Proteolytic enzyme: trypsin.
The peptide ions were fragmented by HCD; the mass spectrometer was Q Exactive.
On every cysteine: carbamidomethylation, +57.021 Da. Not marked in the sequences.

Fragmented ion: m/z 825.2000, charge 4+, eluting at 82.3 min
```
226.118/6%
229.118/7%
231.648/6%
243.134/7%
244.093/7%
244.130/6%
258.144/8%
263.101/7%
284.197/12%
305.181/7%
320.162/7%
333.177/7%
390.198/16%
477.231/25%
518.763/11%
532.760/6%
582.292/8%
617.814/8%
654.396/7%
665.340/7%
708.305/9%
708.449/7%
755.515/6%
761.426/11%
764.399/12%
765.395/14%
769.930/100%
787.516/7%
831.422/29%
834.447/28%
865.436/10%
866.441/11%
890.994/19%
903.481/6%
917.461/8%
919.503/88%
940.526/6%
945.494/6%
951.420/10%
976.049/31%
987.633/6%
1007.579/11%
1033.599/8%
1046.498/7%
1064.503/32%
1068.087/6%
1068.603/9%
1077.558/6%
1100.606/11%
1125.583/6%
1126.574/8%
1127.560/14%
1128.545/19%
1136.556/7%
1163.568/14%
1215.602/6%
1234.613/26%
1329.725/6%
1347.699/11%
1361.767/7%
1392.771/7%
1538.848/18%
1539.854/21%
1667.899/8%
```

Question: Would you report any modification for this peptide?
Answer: No, nothing to report.

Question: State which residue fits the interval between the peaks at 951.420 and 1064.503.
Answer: With a residue mass of 113.084, leucine or isoleucine (L/I) matches the gap of 113.083.

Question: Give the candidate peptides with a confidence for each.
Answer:
- SMVDQFDKLVALLGIEPLLDRLPGSLSGGEK - 99%

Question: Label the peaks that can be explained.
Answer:
- internal LD, 229.118
- internal IE, 243.134
- internal DQ, 244.093
- internal DK, 244.130
- y2-H2O, 258.144
- internal FD, 263.101
- internal LVA, 284.197
- y3, 333.177
- y4, 390.198
- y5, 477.231
- b9^2+, 532.760
- b10^2+, 582.292
- b11^2+, 617.814
- b12-H2O^2+, 665.340
- b6, 708.305
- y15-NH3^2+, 761.426
- y15^2+, 769.930
- y9, 831.422
- y16^2+, 834.447
- y17^2+, 890.994
- y18^2+, 919.503
- b8, 951.420
- y19^2+, 976.049
- b9-H2O, 1046.498
- b9, 1064.503
- y11, 1100.606
- b10, 1163.568
- b11, 1234.613
- b12, 1347.699
- y15, 1538.848
- y15 iso1, 1539.854
- y16, 1667.899